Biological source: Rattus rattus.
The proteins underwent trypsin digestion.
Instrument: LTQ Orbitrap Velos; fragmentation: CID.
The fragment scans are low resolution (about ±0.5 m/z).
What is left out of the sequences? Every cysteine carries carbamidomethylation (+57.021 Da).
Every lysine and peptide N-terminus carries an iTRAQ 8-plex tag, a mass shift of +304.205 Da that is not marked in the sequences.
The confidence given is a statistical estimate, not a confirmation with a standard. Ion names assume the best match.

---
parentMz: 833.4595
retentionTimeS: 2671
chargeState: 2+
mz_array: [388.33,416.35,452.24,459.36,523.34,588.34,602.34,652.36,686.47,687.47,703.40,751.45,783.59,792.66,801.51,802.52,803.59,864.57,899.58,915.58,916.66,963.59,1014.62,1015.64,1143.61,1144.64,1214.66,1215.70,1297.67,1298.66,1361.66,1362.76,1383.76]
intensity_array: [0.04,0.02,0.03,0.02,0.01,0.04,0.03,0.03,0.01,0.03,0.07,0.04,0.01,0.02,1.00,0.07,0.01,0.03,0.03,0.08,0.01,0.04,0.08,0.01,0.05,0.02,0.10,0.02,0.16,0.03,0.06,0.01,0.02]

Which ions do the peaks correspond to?
1214.66 y11+ | 1014.62 y9+ | 915.58 y8+ | 703.40 y6+ | 1361.66 b10-NH3+ | 1143.61 y10+ | 963.59 b6+ | 751.45 b4+ | 602.34 y5+ | 452.24 b1+ | 652.36 b3+ | 864.57 b5+ | 416.35 y3+ | 1215.70 y11+ isotope | 1144.64 y10+ isotope | 1362.76 b10-NH3+ isotope | 916.66 y8+ isotope | 523.34 b2+ | 1015.64 y9+ isotope

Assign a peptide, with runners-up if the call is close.
#1 M(+15.99)AEVLVTGEQLR [confident, 99%]

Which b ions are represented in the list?
b1, b2, b3, b4, b5 and b6.

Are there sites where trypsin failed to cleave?
None were missed.

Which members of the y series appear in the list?
y3, y5, y6, y8, y9, y10 and y11.